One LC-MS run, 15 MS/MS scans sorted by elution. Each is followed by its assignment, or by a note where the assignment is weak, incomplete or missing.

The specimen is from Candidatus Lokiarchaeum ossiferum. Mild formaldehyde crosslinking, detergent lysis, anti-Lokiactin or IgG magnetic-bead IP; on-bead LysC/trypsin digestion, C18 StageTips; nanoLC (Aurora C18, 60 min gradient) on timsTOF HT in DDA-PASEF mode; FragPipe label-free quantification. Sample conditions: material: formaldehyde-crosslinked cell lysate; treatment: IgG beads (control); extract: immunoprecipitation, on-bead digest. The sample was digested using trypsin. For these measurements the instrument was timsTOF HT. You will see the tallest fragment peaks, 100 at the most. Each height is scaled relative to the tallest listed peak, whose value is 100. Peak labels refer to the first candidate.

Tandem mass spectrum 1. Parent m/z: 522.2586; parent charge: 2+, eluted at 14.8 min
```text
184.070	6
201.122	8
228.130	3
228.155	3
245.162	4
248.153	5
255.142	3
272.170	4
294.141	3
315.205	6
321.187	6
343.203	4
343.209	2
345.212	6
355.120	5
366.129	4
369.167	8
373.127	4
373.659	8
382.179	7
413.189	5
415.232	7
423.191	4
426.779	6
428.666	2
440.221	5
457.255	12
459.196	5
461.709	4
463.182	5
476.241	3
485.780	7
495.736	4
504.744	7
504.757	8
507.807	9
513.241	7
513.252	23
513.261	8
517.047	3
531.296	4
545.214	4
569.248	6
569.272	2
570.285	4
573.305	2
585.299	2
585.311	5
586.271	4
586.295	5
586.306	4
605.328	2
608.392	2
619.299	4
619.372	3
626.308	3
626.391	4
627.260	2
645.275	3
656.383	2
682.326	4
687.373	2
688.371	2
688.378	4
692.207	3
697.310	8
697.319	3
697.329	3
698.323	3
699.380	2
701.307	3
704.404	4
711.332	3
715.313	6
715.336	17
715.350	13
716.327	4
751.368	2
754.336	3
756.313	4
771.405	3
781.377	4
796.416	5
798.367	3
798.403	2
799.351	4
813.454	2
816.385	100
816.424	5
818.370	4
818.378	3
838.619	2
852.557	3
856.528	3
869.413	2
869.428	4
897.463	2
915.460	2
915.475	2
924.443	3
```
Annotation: 272.170 (y2 +PR), 343.209 (y3 +A), 457.255 (y4 +N), 586.295 (y5 +E), 715.336 (y6 +E), 816.385 (y7 +T), 915.460 (y8 +V), 228.130 (b2 +QV), 701.307 (b6), 869.413 (b8 +AP), 255.142 (y2-NH3), 569.272 (y5-NH3), 697.329 (y6-H2O), 698.323 (y6-NH3), 798.367 (y7-H2O), 799.351 (y7-NH3), 440.221 (b4-H2O), 569.248 (b5-H2O), 754.336 (b7-H2O), 513.252 (p-H2O(2+))
Proposed peptides:
1. QVTEENAPR | firm, 99%
Mods: none
Intensity explained: 37%
Cleavage: one end was not made by the enzyme

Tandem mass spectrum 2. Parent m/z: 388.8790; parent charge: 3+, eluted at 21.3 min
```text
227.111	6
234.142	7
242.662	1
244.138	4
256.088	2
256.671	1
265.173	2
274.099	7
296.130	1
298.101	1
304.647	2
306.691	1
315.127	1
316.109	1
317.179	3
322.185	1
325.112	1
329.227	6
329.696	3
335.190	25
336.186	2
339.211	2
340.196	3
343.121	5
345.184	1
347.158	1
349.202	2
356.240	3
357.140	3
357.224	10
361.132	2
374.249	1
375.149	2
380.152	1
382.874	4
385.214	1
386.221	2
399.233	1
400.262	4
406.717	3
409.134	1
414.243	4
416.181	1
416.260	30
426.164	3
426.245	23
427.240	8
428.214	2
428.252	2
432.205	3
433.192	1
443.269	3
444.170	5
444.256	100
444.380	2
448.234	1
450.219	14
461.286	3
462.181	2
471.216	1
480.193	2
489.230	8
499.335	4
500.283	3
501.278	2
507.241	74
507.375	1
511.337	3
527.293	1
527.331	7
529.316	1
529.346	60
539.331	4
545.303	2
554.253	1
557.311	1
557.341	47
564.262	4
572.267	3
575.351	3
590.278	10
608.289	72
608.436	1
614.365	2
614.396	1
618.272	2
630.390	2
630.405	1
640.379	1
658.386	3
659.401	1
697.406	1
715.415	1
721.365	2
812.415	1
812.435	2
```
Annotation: 234.142 (y2 +SK), 335.190 (y3 +T), 450.219 (y4 +D), 507.241 (y5 +G), 608.289 (y6 +T), 304.647 (y6(2+)), 721.365 (y7 +I), 244.138 (b2 +SR), 357.224 (b3 +I), 444.256 (b4 +S), 557.341 (b5 +I), 658.386 (b6 +T), 329.696 (b6(2+)), 715.415 (b7 +G), 317.179 (y3-H2O), 432.205 (y4-H2O), 433.192 (y4-NH3), 489.230 (y5-H2O), 590.278 (y6-H2O), 296.130 (y6-NH3(2+)), 227.111 (b2-NH3), 339.211 (b3-H2O), 340.196 (b3-NH3), 426.245 (b4-H2O), 539.331 (b5-H2O), 640.379 (b6-H2O), 697.406 (b7-H2O), 349.202 (b7-H2O(2+)), 812.435 (b8-H2O), 406.717 (b8-H2O(2+)), 329.227 (a3), 416.260 (a4), 529.346 (a5), 630.390 (a6), 382.874 (p-H2O(3+)), 361.132 (GDTS internal), 375.149 (TGDT internal)
Proposed peptides:
1. SRISITGDTSK | fair, 75%

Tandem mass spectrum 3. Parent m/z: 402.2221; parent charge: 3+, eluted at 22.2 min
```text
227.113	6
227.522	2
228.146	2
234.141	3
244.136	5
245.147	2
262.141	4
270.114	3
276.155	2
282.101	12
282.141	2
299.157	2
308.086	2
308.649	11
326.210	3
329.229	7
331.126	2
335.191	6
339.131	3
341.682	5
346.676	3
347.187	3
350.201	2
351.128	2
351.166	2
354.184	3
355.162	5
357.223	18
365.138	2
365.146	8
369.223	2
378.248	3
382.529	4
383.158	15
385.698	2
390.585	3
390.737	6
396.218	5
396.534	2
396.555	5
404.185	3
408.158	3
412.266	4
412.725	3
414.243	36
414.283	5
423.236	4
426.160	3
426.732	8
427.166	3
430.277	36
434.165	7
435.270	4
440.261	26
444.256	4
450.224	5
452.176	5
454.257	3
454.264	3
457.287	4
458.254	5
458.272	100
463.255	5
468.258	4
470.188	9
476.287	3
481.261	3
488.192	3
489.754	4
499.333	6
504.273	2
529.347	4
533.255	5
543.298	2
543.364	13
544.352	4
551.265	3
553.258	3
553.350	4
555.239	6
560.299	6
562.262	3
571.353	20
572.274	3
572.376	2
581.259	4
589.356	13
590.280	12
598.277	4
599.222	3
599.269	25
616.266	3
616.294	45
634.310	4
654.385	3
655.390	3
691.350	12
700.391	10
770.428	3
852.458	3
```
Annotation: 234.141 (y2 +SK), 335.191 (y3 +T), 450.224 (y4 +D), 481.261 (y9(2+)), 244.136 (b2 +SR), 357.223 (b3 +I), 444.256 (b4 +S), 227.113 (b2-NH3), 369.223 (b7-H2O(2+)), 852.458 (b8-H2O), 426.732 (b8-H2O(2+)), 329.229 (a3), 396.218 (p-H2O(3+)), 396.555 (p-H2O(3+) isotope)
Proposed peptides:
1. SRISITPDTSK | speculative, 30%
2. SRISIPTDTSK | speculative, 5%
Two adjacent residues could be the other way round.

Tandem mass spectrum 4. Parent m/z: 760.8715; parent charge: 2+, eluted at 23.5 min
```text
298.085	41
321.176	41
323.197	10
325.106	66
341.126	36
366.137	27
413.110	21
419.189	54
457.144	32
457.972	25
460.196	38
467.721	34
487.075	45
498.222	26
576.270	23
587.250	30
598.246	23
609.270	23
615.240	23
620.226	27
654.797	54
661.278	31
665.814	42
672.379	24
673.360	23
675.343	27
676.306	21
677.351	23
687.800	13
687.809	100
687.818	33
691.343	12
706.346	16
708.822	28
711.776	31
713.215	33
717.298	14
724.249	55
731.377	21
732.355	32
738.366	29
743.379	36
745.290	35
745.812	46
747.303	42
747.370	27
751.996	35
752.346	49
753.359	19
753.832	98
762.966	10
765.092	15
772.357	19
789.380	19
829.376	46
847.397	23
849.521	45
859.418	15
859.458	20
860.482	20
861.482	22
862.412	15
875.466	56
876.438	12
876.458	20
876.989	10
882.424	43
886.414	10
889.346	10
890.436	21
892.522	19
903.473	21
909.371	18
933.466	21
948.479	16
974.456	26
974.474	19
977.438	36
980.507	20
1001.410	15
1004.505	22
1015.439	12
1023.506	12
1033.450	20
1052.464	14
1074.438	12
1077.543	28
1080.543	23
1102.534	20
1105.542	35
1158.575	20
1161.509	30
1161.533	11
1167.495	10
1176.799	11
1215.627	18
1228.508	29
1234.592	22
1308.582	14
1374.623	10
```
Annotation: 419.189 (y3 +EDR), 675.343 (y5 +KQ), 732.355 (y6 +G), 847.397 (y7 +N(+0.98)), 1033.450 (y9 +GE), 1161.509 (y10 +Q), 1308.582 (y11 +F), 654.797 (y11(2+)), 789.380 (b7), 1102.534 (b10 +GKQ), 1015.439 (y9-H2O), 772.357 (b7-NH3), 829.376 (b8-NH3), 752.346 (p-NH3(2+))
Proposed peptides:
1. IVFQGEN(+0.98)GKQEDR | firm, 98%
Mods: deamidation on N7
Intensity explained: 15%

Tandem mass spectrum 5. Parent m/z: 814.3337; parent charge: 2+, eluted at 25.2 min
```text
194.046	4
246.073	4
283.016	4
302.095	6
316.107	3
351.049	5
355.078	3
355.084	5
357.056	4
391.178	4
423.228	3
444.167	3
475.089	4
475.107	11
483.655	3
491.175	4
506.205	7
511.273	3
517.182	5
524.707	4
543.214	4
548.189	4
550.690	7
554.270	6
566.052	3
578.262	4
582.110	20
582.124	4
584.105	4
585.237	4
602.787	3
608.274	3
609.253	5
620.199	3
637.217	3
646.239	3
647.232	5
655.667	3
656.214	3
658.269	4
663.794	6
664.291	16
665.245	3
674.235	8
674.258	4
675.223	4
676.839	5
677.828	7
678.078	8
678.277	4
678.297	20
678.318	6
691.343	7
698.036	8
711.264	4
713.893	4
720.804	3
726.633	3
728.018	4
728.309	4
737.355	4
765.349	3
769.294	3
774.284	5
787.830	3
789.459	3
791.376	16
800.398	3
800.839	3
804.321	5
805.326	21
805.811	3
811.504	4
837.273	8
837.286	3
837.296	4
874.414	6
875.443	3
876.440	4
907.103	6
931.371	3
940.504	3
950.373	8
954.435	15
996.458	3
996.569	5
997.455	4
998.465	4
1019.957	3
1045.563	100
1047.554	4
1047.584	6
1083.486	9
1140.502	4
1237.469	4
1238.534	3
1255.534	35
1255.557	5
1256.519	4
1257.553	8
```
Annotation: 391.178 (y3 +EDK), 506.205 (y4 +D), 678.297 (y6 +AT), 791.376 (y7 +I), 954.435 (y8 +Y), 1083.486 (y9 +E), 1140.502 (y10 +G), 1255.534 (y11 +N(+0.98)), 663.794 (y12(2+) +A), 728.309 (y13(2+) +E), 302.095 (b3 +GDE), 674.235 (b7), 837.286 (b8 +Y), 950.373 (b9 +I), 1237.469 (b12 +ATD), 656.214 (b7-H2O), 805.326 (p-H2O(2+)), 805.811 (p-NH3(2+))
Proposed peptides:
1. GDEAN(+0.98)GEYIATDEDK | firm, 99%
Mods: deamidation on N5
Intensity explained: 27%

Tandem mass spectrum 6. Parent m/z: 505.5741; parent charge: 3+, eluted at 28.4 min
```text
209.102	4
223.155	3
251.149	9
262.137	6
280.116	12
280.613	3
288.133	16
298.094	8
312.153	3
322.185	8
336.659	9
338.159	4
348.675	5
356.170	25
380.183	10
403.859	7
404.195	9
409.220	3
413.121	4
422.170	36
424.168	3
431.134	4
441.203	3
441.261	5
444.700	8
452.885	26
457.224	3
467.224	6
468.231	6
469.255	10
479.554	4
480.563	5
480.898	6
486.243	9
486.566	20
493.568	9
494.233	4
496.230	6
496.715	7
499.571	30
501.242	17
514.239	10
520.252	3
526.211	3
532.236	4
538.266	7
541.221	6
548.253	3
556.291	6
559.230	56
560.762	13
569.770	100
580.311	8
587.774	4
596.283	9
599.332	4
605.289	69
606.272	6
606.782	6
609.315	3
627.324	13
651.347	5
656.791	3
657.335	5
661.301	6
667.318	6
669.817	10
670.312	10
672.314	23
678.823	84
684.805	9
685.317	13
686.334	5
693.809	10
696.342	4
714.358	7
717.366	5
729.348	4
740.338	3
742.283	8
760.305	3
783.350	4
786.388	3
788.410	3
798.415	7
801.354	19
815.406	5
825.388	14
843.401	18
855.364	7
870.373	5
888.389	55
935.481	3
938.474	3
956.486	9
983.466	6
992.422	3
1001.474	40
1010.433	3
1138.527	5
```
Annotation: nothing assigned
Proposed peptides: unknown

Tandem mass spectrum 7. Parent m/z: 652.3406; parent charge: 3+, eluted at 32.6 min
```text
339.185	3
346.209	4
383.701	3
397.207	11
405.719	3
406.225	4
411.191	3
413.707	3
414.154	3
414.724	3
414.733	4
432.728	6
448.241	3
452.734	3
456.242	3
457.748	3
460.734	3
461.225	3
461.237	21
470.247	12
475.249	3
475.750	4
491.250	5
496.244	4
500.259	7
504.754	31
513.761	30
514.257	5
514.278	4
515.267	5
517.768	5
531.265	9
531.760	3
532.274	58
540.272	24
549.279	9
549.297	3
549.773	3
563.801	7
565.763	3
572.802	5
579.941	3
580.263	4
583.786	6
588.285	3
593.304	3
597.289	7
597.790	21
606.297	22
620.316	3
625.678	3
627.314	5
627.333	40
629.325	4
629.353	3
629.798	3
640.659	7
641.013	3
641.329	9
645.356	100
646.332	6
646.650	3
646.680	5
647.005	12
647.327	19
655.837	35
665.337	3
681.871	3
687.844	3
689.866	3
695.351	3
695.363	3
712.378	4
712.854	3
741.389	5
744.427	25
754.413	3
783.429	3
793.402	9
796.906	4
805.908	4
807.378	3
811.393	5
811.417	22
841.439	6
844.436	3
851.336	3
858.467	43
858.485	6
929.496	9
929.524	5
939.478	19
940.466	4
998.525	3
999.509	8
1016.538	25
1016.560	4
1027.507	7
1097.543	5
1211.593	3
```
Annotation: nothing assigned
Proposed peptides: no reliable match

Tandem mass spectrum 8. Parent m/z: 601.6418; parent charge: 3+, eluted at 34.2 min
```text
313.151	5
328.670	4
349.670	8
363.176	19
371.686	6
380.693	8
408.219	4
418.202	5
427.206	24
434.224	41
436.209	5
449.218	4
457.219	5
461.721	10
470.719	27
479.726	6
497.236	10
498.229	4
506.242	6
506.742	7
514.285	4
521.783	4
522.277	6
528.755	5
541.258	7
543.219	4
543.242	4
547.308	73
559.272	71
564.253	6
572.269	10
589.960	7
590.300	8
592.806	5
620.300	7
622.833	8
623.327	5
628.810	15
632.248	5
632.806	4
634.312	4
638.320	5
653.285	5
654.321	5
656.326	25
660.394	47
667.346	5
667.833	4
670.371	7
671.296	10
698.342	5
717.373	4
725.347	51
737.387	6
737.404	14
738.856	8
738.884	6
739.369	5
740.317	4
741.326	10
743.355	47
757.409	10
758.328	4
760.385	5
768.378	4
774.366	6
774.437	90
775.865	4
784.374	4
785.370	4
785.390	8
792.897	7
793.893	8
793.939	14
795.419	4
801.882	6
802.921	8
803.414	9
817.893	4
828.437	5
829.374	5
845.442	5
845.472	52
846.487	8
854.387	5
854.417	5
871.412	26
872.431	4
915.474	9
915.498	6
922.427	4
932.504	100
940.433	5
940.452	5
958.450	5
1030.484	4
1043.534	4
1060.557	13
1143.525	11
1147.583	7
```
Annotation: nothing assigned
Proposed peptides: unknown

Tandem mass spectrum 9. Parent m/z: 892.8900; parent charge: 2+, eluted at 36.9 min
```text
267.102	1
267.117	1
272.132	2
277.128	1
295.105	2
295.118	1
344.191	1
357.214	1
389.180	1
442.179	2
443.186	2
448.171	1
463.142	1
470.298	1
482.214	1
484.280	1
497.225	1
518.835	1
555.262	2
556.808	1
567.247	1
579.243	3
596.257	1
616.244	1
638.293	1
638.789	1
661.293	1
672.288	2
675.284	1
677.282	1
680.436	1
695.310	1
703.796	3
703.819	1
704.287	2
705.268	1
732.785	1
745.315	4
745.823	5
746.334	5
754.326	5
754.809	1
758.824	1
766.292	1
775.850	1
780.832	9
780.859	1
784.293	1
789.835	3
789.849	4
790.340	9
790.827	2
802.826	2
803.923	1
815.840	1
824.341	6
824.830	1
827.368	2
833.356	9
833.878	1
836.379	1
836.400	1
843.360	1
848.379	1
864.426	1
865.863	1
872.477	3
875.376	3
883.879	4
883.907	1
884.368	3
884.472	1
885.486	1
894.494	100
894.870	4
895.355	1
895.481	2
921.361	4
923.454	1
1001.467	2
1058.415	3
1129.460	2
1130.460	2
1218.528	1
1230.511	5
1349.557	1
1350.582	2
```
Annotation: 567.247 (y6), 784.293 (y8 +C(+57.02)G), 921.361 (y9 +H), 1058.415 (y10 +H), 1129.460 (y11 +A), 1230.511 (y12 +T), 672.288 (y13(2+) +L), 745.823 (y14(2+) +F), 827.368 (y15(2+) +Y), 295.105 (b2 +MY), 442.179 (b3 +F), 555.262 (b4 +L), 1001.467 (b8), 1218.528 (b10 +C(+57.02)G), 1349.557 (b11 +M), 675.284 (b11(2+)), 703.796 (b12(2+) +G), 754.326 (b13(2+) +T), 789.835 (b14(2+) +A), 833.356 (b15(2+) +S), 766.292 (y8-H2O), 638.293 (b5-H2O), 745.315 (b13-H2O(2+)), 780.832 (b14-H2O(2+)), 824.341 (b15-H2O(2+)), 267.117 (a2), 883.879 (p-H2O(2+)), 884.368 (p-NH3(2+)), 1130.460 (y11 isotope)
Proposed peptides:
1. MYFLTAHHC(+57.02)GMGTAST | firm, 99%
Mods: carbamidomethylation on C9
Intensity explained: 31%
Cleavage: one end was not made by the enzyme

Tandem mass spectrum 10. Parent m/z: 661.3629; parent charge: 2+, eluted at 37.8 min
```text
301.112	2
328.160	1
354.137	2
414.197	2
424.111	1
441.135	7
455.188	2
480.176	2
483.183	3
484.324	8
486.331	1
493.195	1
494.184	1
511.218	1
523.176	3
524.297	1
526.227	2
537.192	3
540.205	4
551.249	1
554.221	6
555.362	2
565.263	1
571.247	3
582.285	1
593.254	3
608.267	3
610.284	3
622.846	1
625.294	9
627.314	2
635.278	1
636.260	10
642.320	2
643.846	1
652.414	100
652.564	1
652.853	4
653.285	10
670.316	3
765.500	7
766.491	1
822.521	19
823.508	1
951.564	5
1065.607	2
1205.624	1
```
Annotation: 582.285 (b5-NH3)
Proposed peptides:
1. NENLKILDFSK isolated at M+1 | tentative, 60%

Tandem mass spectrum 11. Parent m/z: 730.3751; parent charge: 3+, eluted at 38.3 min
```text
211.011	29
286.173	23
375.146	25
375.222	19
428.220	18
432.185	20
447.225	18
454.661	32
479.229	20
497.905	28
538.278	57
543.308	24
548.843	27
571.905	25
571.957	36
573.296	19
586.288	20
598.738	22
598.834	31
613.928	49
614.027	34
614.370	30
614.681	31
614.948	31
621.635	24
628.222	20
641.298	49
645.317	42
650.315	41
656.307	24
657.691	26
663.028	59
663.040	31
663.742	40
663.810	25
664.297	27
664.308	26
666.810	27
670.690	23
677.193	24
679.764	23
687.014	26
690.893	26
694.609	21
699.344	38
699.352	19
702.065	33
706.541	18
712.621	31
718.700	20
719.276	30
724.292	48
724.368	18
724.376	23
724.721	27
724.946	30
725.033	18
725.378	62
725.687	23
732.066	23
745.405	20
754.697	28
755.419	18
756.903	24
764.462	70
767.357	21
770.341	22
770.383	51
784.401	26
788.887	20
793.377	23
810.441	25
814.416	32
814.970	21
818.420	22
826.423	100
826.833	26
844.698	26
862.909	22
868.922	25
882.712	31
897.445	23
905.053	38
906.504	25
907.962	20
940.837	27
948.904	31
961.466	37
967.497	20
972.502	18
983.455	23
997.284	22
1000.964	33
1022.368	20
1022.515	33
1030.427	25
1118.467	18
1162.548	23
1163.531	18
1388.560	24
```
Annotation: nothing assigned
Proposed peptides: none found

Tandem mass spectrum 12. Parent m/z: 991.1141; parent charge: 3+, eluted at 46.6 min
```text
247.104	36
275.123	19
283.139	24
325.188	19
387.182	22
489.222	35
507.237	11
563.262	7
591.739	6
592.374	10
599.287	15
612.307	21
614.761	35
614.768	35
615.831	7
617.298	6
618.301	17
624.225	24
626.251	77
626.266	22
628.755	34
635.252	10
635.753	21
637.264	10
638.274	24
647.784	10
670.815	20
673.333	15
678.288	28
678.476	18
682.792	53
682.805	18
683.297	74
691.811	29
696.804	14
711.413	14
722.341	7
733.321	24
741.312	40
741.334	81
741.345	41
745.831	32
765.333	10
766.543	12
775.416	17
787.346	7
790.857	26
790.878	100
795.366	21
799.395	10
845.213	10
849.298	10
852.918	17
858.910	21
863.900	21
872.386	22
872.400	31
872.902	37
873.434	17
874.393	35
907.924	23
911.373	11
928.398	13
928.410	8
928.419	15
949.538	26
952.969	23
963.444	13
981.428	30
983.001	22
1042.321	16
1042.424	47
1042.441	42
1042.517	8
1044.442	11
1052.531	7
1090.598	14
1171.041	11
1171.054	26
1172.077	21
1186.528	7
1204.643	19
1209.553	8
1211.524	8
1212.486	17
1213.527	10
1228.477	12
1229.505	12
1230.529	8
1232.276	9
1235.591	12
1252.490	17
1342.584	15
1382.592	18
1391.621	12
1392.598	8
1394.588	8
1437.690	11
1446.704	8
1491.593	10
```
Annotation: 637.264 (y5), 765.333 (y6 +Q), 928.398 (y7 +Y), 1042.441 (y8 +N), 614.761 (y9(2+) +W), 745.831 (y11(2+) +VY), 795.366 (y12(2+) +V), 275.123 (b2 +HH), 591.739 (b12(2+)), 635.252 (b13(2+) +S), 1382.592 (b14 +I), 691.811 (b14(2+)), 741.334 (b15(2+) +V), 790.878 (b16(2+) +V), 872.400 (b17(2+) +Y), 911.373 (y7-NH3), 626.251 (b13-H2O(2+)), 682.792 (b14-H2O(2+)), 563.262 (VYWN internal), 683.297 (b14-H2O(2+) isotope), 872.902 (b17(2+) isotope)
Proposed peptides:
1. HHC(+57.02)GMGTASTAASIVVYWNYQNSTC(+57.02)R | good, 90%
Mods: carbamidomethylation on C3 and carbamidomethylation on C25
Intensity explained: 34%
Cleavage: one end was not made by the enzyme

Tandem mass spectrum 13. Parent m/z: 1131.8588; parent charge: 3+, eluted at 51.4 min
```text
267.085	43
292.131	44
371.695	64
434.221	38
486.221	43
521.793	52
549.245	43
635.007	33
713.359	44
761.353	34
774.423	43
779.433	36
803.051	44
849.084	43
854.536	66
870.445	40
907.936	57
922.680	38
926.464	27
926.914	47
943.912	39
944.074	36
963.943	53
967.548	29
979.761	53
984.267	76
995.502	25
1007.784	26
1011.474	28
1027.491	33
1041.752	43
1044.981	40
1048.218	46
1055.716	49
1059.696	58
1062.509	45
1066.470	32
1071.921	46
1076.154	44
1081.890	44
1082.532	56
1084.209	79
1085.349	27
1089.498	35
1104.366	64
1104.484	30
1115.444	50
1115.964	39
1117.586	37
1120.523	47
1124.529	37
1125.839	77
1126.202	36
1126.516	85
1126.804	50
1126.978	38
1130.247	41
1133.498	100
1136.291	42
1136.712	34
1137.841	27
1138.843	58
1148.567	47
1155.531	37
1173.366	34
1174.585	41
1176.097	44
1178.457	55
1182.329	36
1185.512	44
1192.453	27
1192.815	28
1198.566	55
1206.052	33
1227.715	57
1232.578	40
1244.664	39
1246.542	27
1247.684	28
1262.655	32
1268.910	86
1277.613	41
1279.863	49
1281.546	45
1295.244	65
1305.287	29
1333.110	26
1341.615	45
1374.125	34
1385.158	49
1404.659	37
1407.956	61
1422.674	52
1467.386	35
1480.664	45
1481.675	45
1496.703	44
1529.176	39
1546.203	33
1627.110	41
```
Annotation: nothing assigned
Proposed peptides: no confident match

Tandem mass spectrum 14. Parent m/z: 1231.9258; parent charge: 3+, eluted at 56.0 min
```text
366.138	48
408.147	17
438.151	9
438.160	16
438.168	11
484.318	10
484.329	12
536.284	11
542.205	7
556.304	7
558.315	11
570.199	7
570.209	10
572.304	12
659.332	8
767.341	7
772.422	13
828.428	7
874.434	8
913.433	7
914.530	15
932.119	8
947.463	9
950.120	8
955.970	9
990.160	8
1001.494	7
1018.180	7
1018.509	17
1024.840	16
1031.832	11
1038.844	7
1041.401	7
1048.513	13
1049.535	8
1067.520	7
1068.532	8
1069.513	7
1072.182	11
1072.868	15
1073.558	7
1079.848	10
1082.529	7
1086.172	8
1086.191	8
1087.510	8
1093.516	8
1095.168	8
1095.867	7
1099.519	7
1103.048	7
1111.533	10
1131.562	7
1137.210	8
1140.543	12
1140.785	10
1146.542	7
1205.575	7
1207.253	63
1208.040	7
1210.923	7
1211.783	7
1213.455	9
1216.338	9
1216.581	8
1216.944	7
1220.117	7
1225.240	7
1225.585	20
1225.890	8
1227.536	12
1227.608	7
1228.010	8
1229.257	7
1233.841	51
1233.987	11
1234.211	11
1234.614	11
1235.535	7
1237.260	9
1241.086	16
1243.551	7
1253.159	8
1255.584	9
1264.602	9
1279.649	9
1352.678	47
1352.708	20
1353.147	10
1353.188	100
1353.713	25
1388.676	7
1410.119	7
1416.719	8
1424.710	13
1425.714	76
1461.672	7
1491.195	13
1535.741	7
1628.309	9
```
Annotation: 955.970 (y16(2+)), 1099.519 (y19(2+) +TDA), 1241.086 (y22(2+) +GEP), 1491.195 (y26(2+)), 1087.510 (b20(2+)), 947.463 (y16-NH3(2+)), 1067.520 (y19-CH4SO(2+)), 1225.585 (p-H2O(3+))
Proposed peptides:
1. VAELIDANKEEGEPTDAFLMRM(+15.99)LGIANEDESIR isolated at M+1 | speculative, 30%
2. VAELIDANKEEGEPTDAFLM(+15.99)RMLGIANEDESIR isolated at M+1 | speculative, 15%
3. VAELIDAN(+0.98)KEEGEPTDAFLMRM(+15.99)LGIANEDESIR | speculative, 10%

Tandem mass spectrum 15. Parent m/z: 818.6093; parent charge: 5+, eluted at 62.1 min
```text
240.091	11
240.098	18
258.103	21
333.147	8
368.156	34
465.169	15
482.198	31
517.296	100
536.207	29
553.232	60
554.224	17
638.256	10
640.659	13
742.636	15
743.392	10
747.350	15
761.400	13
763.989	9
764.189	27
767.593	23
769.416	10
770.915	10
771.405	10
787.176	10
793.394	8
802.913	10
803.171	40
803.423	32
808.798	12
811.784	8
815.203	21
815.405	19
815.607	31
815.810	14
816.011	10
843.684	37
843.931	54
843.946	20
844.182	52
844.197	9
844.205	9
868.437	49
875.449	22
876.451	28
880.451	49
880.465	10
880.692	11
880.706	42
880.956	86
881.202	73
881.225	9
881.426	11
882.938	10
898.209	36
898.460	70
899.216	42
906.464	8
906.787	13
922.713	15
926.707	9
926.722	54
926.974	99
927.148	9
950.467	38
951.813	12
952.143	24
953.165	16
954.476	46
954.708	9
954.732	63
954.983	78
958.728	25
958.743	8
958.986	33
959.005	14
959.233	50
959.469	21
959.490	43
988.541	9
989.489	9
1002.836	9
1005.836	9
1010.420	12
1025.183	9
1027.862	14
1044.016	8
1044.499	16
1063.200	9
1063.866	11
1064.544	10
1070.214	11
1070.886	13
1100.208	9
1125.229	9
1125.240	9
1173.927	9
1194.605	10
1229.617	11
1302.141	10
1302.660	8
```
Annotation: 517.296 (y5), 747.350 (y7 +DD), 875.449 (y8 +K), 988.541 (y9 +L), 640.659 (y17(3+)), 1302.141 (y23(2+)), 868.437 (y23(3+)), 951.813 (y25(3+) +HL), 1070.214 (y28(3+) +EIL), 1010.420 (b8), 240.098 (b2-H2O), 368.156 (b3-H2O), 482.198 (b4-H2O), 553.232 (b5-H2O), 554.224 (b5-NH3), 815.203 (p-NH3(5+)), 815.405 (p-NH3(5+) isotope), 815.607 (p-NH3(5+) 2nd isotope), 815.810 (p-NH3(5+) 3rd isotope), 952.143 (y25(3+) isotope)
Proposed peptides:
1. EQQNAFYEILHLPNLTEEQRN(+0.98)GFIQSLKDDPSVSK | tentative, 50%
2. EQQNAFYEILHLPNLTEEQRNGFIQ(+0.98)SLKDDPSVSK | speculative, 10%
3. EQQNAFYEILHLPN(+0.98)LTEEQRNGFIQSLKDDPSVSK | speculative, 10%
4. EQQNAFYEILHLPNLTEEQRNGFIQSLKDDPSVSK isolated at M+1 | speculative, 10%